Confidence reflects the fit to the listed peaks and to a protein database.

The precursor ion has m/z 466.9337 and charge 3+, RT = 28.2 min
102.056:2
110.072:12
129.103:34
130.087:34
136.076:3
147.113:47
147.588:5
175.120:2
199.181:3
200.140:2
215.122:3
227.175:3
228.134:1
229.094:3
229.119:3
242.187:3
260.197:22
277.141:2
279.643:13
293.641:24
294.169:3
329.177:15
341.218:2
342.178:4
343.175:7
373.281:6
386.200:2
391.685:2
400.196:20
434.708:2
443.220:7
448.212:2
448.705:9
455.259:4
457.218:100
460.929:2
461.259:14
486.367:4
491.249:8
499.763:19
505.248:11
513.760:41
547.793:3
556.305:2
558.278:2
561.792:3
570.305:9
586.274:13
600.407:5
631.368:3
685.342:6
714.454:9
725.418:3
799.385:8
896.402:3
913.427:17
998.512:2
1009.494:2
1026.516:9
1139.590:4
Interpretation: HRYEVNNLLLK (99%)
Formula: C63H103N19O17
Calculated mass: 1397.7779 Da
Cleavages seen: 10 of 10
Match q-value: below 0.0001
From protein: CTP synthase (pyrG, Q7N836)
Protein positions: 469-479
Taxon: Photorhabdus laumondii
Measured neutral mass: 1397.779 Da
Fragment assignments: 147.113 is y1 +K, 260.197 is y2 +L, 373.281 is y3 +L, 486.367 is y4 +L, 600.407 is y5 +N, 714.454 is y6 +N, 631.368 is y10++, 294.169 is b2 +HR, 147.588 is b2++, 229.119 is b3++ +Y, 586.274 is b4 +E, 293.641 is b4++, 685.342 is b5 +V, 343.175 is b5++, 799.385 is b6 +N, 400.196 is b6++, 913.427 is b7 +N, 1026.516 is b8 +L, 513.760 is b8++, 1139.590 is b9 +L, 570.305 is b9++, 129.103 is y1-H2O, 130.087 is y1-NH3, 242.187 is y2-H2O, 277.141 is b2-NH3, 391.685 is b6-NH3++, 896.402 is b7-NH3, 448.212 is b7-H2O++, 448.705 is b7-NH3++, 1009.494 is b8-NH3, 505.248 is b8-NH3++, 561.792 is b9-NH3++, 558.278 is a4, 998.512 is a8, 460.929 is parent-H2O+++, 461.259 is parent-NH3+++, 199.181 is internal-LL-CO, 200.140 is internal-NL-CO, 227.175 is internal-LL, 228.134 is internal-NL, 229.094 is internal-NN, 341.218 is internal-NLL, 342.178 is internal-NNL, 455.259 is internal-NNLL, 102.056 is E immonium, 110.072 is H immonium, 136.076 is Y immonium

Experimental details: Taxonomy: Photorhabdus laumondii. Digestion enzyme: trypsin. Tandem mass spectra were obtained on Q Exactive.